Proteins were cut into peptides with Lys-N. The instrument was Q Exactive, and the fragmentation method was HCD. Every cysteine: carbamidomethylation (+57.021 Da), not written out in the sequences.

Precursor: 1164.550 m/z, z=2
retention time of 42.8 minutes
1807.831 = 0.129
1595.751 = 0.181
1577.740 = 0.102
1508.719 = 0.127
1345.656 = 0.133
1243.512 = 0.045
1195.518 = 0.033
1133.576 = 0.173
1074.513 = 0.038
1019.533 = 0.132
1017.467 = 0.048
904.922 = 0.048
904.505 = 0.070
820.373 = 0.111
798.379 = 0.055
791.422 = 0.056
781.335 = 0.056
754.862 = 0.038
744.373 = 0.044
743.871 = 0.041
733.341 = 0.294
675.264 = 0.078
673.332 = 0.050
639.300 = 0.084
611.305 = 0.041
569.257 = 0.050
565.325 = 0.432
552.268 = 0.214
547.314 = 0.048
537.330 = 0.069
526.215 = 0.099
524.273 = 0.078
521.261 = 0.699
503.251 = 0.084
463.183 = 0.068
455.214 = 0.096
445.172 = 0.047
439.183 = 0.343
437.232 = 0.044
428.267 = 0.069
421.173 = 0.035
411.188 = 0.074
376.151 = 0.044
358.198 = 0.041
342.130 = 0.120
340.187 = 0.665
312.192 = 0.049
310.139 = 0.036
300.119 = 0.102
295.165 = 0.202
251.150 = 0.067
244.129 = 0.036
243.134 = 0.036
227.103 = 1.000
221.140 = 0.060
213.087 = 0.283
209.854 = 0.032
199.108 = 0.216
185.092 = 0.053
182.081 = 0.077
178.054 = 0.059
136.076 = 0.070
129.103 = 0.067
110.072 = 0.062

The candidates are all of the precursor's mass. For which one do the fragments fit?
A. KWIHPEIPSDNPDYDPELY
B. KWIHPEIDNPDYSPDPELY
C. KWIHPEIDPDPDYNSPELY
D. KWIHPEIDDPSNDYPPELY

(B)
Matches (b and y ions) = 9 for A, 20 for B, 10 for C and 10 for D.

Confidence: 0.99
Annotation: {"y1+": 182.081, "y2+": 295.165, "y4+": 521.261, "y6+": 733.341, "y7+": 820.373, "y10+": 1195.518, "b3+": 428.267, "b4+": 565.325, "b6+": 791.422, "b7+": 904.505, "b8+": 1019.533, "b9+": 1133.576, "b11+": 1345.656, "b11++": 673.332, "b12+": 1508.719, "b12++": 754.862, "b13+": 1595.751, "b13++": 798.379, "b15+": 1807.831, "b17++": 1017.467, "y4-H2O+": 503.251, "b4-H2O+": 547.314, "b13-H2O+": 1577.740, "a4+": 537.330, "int SP": 185.092, "int PE-CO": 199.108, "int PD": 213.087, "int PE": 227.103, "int EI": 243.134, "int IH": 251.150, "int SPD": 300.119, "int PDP": 310.139, "int PEI": 340.187, "int DPE": 342.130, "int PDY": 376.151, "int WIH": 437.232, "int PDPE": 439.183, "int PEID": 455.214, "int PDYS": 463.183, "int PDPEL": 552.268, "int PEIDN": 569.257, "int PDYSPD": 675.264, "imm(H)": 110.072, "imm(Y)": 136.076}